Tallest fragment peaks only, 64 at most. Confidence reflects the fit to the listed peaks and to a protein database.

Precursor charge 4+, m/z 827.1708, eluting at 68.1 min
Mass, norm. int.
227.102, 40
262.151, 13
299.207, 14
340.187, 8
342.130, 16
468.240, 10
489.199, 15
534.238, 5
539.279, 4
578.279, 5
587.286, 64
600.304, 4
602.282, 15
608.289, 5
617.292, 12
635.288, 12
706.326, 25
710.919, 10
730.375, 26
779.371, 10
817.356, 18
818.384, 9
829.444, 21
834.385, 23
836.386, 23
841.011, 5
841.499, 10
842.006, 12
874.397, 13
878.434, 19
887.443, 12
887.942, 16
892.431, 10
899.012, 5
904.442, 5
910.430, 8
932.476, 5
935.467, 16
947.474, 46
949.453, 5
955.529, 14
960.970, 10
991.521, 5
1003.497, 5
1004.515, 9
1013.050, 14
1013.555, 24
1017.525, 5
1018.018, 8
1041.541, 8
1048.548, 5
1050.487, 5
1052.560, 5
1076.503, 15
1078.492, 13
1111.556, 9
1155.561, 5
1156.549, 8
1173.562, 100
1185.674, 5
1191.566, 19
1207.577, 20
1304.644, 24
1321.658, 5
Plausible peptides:
1) (+57.02)-IKWDEYGEIIKPEDFLVPELQATEEEK	35%
2) IK(+57.02)WDEYGEIIKPEDFLVPELQATEEEK	35%
3) anything else	30%
Assignments (best match): 227.102 [internal PE], 299.207 [b(2)], 340.187 [internal PEL], 342.130 [internal PED], 489.199 [internal PEDF], 534.238 [y(4)], 539.279 [internal PELQA], 578.279 [y(10)-H2O 2+], 587.286 [y(10) 2+], 600.304 [b(4)], 602.282 [internal PEDFL], 635.288 [y(5)], 706.326 [y(6)], 817.356 [y(7)-NH3], 834.385 [y(7)], 874.397 [b(6)-H2O], 878.434 [b(14)-H2O 2+], 887.443 [b(14) 2+], 887.942 [b(14) 2+ isotope], 892.431 [b(6)], 947.474 [y(8)], 949.453 [b(7)], 960.970 [b(15) 2+], 1017.525 [b(16) 2+], 1018.018 [b(16) 2+ isotope], 1050.487 [a(8)], 1076.503 [y(9)], 1078.492 [b(8)], 1155.561 [y(10)-H2O], 1156.549 [y(10)-NH3], 1173.562 [y(10)], 1191.566 [b(9)], 1304.644 [b(10)]

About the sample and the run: The sample comes from Homo sapiens. The proteins underwent trypsin digestion. Acquired on Q Exactive HF with HCD.